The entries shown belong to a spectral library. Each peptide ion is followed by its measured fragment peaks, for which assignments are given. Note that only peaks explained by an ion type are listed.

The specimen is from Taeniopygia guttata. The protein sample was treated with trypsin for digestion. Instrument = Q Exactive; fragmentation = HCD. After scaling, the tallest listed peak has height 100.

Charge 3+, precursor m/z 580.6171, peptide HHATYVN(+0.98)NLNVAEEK
129.102	74	y_1-H2O
130.087	23	y_1-NH3
136.076	54	imm(Y)
143.118	100	internal-VA-CO
147.113	41	y_1
155.081	8	internal-AT-H2O
171.113	43	internal-VA
173.092	4	internal-AT
186.123	10	internal-NV-CO
201.087	4	internal-AE
214.119	9	internal-NV
215.102	4	b_4-H2O++
228.135	5	internal-NL
230.078	10	internal-N(+0.98)N
258.145	19	y_2-H2O
275.126	30	b_2
276.155	18	y_2
328.152	10	b_3-H2O
387.186	12	y_3-H2O
405.199	8	y_3
429.200	11	b_4-H2O
442.229	11	internal-VN(+0.98)NL
447.211	13	b_4
476.235	24	y_4
575.308	16	y_5
592.263	12	b_5-H2O
610.273	24	b_5
647.321	4	y_11++
671.335	5	y_6-H2O
689.352	31	y_6
709.337	11	b_6
802.430	7	y_7
824.368	8	b_7
938.410	13	b_8
1031.504	4	y_9
Est. probability: 90%
Competing matches: HHATYVNN(+0.98)LNVAEEK, 10%

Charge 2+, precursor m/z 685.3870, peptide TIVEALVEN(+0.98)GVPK
102.056	16	imm(E)
129.103	40	y_1-H2O
130.087	23	y_1-NH3
147.113	30	y_1
187.144	100	a_2
197.128	10	b_2-H2O
215.139	65	b_2
226.154	5	y_2-H2O
244.166	49	y_2
300.156	9	internal-VEA
400.256	8	y_4
743.386	14	y_7
856.471	10	y_8
927.509	14	y_9
1056.544	11	y_10
1155.622	12	y_11
Est. probability: 95%

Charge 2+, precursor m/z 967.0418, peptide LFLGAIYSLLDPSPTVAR
136.076	6	imm(Y)
171.112	6	internal-LG
175.119	15	y_1
199.181	6	internal-LL-CO
227.175	7	internal-LL
233.165	13	a_2
242.150	12	internal-LGA
246.157	5	y_2
261.160	17	b_2
355.235	8	internal-LGAI
389.217	14	internal-FLGA
474.307	10	a_5
502.304	19	b_5
543.320	4	y_5
615.386	5	b_6
727.409	100	y_7
842.435	17	y_8
955.519	15	y_9
1068.603	12	y_10
1155.634	23	y_11
1318.701	35	y_12
1431.775	10	y_13
1559.844	8	y_15
Est. probability: 99%